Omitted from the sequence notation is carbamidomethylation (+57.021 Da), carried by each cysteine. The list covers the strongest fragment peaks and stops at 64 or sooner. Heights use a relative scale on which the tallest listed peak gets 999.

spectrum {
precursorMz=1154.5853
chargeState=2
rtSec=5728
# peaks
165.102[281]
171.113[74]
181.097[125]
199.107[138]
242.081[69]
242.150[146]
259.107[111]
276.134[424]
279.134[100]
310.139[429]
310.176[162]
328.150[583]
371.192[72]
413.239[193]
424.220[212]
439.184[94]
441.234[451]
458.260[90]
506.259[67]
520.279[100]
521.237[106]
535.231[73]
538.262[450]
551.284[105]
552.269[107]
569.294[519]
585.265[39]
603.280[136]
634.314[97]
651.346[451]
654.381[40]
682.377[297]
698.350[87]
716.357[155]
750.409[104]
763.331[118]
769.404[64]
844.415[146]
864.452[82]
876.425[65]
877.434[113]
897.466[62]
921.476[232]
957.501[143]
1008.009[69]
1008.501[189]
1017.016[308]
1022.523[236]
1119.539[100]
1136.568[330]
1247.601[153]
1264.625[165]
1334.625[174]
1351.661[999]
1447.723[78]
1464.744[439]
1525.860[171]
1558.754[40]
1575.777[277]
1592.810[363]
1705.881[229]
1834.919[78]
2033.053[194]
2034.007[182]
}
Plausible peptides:
  FQPTEIQISQNTGNVLNNYK (prob. 99%)
PTMs: none
Elemental formula: C101H158N28O34
Source protein: Perlecan-like protein (NEMVEDRAFT_v1g213715, A7SKK7)
Organism: Nematostella vectensis
Observed mass: 2307.156 Da
Explained peaks:
y2 +YK: 310.176
y3 +N: 424.220
y4 +N: 538.262
y5 +L: 651.346
y6 +V: 750.409
y7 +N: 864.452
y8 +G: 921.476
y9 +T: 1022.523
y10 +N: 1136.568
y11 +Q: 1264.625
y12 +S: 1351.661
y13 +I: 1464.744
y14 +Q: 1592.810
y15 +I: 1705.881
y16 +E: 1834.919
y18 +PT: 2033.053
y18^2: 1017.016
b2 +FQ: 276.134
b5 +PTE: 603.280
b6 +I: 716.357
b7 +Q: 844.415
b8 +I: 957.501
b14: 1558.754
y4-17: 521.237
y5-17: 634.314
y10-17: 1119.539
y11-17: 1247.601
y12-17: 1334.625
y13-17: 1447.723
y14-17: 1575.777
y18-18^2: 1008.009
y18-17^2: 1008.501
b2-17: 259.107
b5-18: 585.265
b6-18: 698.350
internal-PT-28: 171.113
internal-PT-18: 181.097
internal-PT: 199.107
internal-IQ: 242.150
internal-PTE-18: 310.139
internal-PTE: 328.150
internal-EIQ: 371.192
internal-PTEI: 441.234
internal-PTEIQ: 569.294
internal-PTEIQI: 682.377

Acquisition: The sample was prepared from Nematostella vectensis. Proteolytic enzyme: trypsin. Acquisition: HCD on Q Exactive.